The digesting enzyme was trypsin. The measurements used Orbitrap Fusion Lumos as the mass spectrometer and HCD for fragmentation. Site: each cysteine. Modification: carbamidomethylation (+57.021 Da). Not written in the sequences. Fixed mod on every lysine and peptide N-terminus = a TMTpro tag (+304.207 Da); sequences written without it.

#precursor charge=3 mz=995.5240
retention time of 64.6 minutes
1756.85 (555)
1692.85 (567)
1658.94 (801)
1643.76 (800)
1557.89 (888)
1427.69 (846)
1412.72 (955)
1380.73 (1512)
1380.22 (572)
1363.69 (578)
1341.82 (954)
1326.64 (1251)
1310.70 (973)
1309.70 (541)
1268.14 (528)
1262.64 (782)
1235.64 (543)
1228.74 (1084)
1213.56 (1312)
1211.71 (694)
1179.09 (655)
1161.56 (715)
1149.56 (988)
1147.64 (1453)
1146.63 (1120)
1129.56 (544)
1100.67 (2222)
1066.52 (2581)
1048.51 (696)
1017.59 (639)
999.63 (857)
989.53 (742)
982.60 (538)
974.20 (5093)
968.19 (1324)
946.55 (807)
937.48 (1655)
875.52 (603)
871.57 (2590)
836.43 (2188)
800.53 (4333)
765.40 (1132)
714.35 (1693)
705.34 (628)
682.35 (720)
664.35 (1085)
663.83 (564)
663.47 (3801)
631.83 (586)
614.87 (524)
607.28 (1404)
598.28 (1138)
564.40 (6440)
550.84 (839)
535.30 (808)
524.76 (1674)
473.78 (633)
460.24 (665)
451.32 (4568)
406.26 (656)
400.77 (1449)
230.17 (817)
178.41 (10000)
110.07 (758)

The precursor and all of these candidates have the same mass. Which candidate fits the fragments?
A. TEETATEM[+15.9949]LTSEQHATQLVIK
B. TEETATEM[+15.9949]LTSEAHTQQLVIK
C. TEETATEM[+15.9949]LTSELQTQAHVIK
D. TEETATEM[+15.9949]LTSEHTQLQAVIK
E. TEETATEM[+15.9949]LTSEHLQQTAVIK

C - TEETATEM[+15.9949]LTSELQTQAHVIK. Count the b and y ions that match: 18 for A, 18 for B, 27 for C, 18 for D and 18 for E.

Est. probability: 90%
Interpreted peaks:
mz,ion
110.07,imm(H)
400.77,y4²⁺
406.26,b1
451.32,y1
535.30,b2
550.84,y7²⁺
564.40,y2
614.87,y8²⁺
663.47,y3
664.35,b3
765.40,b4
800.53,y4
836.43,b5
871.57,y5
937.48,b6
974.20,parent-CH4SO³⁺
982.60,y6-NH3
989.53,parent-H2O³⁺
999.63,y6
1048.51,b7-H2O
1066.52,b7
1100.67,y7
1149.56,b8-CH4SO
1161.56,b18²⁺
1211.71,y8-NH3
1213.56,b8
1228.74,y8
1262.64,b9-CH4SO
1326.64,b9
1341.82,y9
1363.69,b10-CH4SO
1427.69,b10
1557.89,y11
1643.76,b12
1658.94,y12
1692.85,b13-CH4SO
1756.85,b13